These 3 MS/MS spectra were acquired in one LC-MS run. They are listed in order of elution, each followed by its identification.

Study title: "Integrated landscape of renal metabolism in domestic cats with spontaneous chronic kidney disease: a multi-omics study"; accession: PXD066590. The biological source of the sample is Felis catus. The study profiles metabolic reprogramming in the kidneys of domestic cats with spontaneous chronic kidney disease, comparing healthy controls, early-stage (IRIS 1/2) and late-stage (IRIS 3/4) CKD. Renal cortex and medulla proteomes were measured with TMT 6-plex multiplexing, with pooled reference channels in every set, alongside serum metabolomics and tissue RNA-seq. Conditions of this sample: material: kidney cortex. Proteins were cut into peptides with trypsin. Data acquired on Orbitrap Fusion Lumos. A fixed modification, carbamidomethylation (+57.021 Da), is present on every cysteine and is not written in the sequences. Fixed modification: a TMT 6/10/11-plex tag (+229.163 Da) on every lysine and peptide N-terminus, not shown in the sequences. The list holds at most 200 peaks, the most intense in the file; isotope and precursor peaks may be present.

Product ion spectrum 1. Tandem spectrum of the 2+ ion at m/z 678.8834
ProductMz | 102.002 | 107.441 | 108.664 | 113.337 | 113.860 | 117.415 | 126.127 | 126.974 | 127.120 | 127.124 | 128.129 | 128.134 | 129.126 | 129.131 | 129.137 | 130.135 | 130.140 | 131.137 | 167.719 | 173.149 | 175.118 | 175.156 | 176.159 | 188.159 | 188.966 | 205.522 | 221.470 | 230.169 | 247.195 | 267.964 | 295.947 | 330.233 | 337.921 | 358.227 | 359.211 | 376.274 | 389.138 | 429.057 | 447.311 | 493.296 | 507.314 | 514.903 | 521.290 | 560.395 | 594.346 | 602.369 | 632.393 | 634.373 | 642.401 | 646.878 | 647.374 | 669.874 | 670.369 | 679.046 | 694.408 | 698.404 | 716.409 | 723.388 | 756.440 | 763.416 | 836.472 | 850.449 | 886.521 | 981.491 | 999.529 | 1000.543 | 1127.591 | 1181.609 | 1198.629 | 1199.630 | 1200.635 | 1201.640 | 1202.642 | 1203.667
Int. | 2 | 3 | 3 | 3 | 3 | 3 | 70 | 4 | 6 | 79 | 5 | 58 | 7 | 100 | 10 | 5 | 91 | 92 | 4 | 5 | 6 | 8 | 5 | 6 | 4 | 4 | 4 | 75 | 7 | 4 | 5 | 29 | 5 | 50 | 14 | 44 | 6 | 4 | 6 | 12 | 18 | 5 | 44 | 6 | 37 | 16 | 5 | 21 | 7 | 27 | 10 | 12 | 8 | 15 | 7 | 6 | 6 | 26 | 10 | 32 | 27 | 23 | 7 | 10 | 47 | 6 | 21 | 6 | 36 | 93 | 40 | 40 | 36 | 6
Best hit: QYLESMK, probability 99%
Matched intensity: 66%; Backbone bonds with an ion: 6 of 6
Annotated peaks: 126.127 tag reporter, 127.120 tag reporter, 127.124 tag reporter, 128.129 tag reporter, 128.134 tag reporter, 129.126 tag reporter, 129.131 tag reporter, 129.137 tag reporter, 130.135 tag reporter, 130.140 tag reporter, 131.137 tag reporter, 230.169 tag ion, 330.233 a1, 358.227 b1, 376.274 y1, 493.296 a2, 507.314 y2, 521.290 b2, 594.346 y3, 634.373 b3, 669.874 precursor-H2O^2, 723.388 y4, 763.416 b4, 836.472 y5, 850.449 b5, 981.491 b6, 999.529 y6

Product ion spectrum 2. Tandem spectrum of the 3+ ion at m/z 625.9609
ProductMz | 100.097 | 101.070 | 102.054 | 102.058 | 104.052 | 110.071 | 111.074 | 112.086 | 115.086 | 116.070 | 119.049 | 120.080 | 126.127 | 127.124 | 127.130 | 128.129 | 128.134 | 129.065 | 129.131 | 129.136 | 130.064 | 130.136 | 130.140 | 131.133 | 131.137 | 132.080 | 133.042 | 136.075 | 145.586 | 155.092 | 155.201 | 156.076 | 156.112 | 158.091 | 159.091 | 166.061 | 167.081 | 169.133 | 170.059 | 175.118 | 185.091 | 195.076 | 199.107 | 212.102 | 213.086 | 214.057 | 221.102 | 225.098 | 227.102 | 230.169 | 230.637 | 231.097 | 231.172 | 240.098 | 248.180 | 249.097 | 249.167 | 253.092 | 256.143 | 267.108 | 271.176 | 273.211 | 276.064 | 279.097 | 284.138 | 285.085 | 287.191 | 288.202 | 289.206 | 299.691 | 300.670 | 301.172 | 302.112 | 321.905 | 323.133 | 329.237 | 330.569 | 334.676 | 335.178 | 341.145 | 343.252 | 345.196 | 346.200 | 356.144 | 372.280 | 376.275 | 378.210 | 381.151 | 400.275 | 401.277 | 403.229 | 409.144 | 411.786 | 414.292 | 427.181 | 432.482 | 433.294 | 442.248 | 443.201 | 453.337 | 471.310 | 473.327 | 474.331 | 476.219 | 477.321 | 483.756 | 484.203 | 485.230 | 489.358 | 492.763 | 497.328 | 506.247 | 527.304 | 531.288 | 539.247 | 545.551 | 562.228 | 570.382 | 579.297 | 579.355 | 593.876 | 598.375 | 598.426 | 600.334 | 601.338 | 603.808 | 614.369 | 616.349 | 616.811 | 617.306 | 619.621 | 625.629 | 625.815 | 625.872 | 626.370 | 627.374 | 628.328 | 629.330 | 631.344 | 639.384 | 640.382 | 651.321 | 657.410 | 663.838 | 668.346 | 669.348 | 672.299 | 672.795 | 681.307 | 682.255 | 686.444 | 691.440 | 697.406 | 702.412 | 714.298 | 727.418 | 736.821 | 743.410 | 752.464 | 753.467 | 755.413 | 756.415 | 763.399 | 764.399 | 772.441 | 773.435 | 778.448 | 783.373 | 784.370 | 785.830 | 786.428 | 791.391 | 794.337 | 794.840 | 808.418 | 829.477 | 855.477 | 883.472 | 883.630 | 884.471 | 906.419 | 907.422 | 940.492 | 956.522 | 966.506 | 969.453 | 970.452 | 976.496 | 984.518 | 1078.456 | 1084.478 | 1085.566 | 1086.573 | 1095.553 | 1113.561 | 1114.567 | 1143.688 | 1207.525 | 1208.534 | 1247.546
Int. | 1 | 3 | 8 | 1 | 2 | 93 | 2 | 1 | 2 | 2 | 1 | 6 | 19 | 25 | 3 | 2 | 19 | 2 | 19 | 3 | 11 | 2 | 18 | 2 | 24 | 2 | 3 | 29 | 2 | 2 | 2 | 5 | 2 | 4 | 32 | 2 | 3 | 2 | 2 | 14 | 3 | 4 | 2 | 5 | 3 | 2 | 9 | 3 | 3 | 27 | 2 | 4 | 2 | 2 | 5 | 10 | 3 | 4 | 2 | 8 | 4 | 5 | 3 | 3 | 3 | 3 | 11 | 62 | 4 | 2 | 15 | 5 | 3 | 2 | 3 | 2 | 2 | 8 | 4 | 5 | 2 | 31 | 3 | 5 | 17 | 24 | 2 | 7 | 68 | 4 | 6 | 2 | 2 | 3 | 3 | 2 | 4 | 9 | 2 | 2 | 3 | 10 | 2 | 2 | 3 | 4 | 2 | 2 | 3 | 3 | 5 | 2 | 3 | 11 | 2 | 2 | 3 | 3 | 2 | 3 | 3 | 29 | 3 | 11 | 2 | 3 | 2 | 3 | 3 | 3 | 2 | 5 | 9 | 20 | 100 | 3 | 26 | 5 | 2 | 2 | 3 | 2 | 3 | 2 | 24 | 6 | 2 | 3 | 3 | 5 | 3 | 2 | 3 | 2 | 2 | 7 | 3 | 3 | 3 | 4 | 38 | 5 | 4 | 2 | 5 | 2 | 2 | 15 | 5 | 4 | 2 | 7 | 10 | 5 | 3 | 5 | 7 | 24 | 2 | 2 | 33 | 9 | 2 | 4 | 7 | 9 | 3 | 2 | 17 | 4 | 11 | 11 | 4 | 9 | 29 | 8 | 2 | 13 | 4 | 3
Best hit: DPWYDWDHQDLR picked at isotope +1, probability 99%
Matched intensity: 48%; Backbone bonds with an ion: 11 of 11
Annotated peaks: 101.070 imm(Q), 110.071 imm(H), 111.074 imm(H) 13C, 112.086 imm(R-NH3), 126.127 tag reporter, 127.124 tag reporter, 127.130 tag reporter, 128.129 tag reporter, 128.134 tag reporter, 129.131 tag reporter, 129.136 tag reporter, 130.136 tag reporter, 130.140 tag reporter, 131.133 tag reporter, 131.137 tag reporter, 136.075 imm(Y), 158.091 y1-NH3, 159.091 imm(W), 175.118 y1, 225.098 int DH-CO, 230.169 tag ion, 231.172 tag ion 13C, 253.092 int DH, 256.143 int PW-CO, 271.176 y2-NH3, 279.097 int YD, 284.138 int PW, 288.202 y2, 289.206 y2 13C, 302.112 int DW, 334.676 y5^2, 335.178 y5^2 13C, 345.196 b1, 346.200 b1 13C, 381.151 int DHQ, 403.229 y3, 442.248 b2, 476.219 y7-H2O^2, 485.230 y7^2, 531.288 y4, 562.228 int PWYD, 600.334 a3, 601.338 a3 13C, 619.621 precursor-H2O^3, 625.629 precursor^3, 628.328 b3, 629.330 b3 13C, 651.321 y5-NH3, 668.346 y5, 669.348 y5 13C, 672.795 b8^2, 736.821 b9^2, 763.399 a4, 764.399 a4 13C, 783.373 y6, 784.370 y6 13C, 785.830 b10-NH3^2, 791.391 b4, 794.337 b10^2, 794.840 b10^2 13C, 906.419 b5, 907.422 b5 13C, 969.453 y7, 970.452 y7 13C, 1084.478 y8, 1207.525 b7, 1208.534 b7 13C, 1247.546 y9

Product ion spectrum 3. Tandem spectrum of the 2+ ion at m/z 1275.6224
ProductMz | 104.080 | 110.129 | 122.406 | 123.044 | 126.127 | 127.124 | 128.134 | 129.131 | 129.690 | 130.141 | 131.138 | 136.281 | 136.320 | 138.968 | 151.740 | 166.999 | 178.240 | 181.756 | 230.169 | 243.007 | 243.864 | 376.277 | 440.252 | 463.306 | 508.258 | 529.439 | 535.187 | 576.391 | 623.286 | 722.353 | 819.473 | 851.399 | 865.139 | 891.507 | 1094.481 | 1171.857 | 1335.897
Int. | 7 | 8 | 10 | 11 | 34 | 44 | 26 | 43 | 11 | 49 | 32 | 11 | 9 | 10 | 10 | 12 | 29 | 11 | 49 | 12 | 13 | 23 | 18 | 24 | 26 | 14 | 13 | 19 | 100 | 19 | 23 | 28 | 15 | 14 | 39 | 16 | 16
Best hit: YDDVEGAN(deam)YFQQANELSK, probability 90%
Matched intensity: 68%; Backbone bonds with an ion: 9 of 17
Annotated peaks: 126.127 tag reporter, 127.124 tag reporter, 128.134 tag reporter, 129.131 tag reporter, 130.141 tag reporter, 131.138 tag reporter, 230.169 tag ion, 376.277 y1, 463.306 y2, 508.258 b2, 576.391 y3, 623.286 b3, 722.353 b4, 819.473 y5, 851.399 b5, 1094.481 b8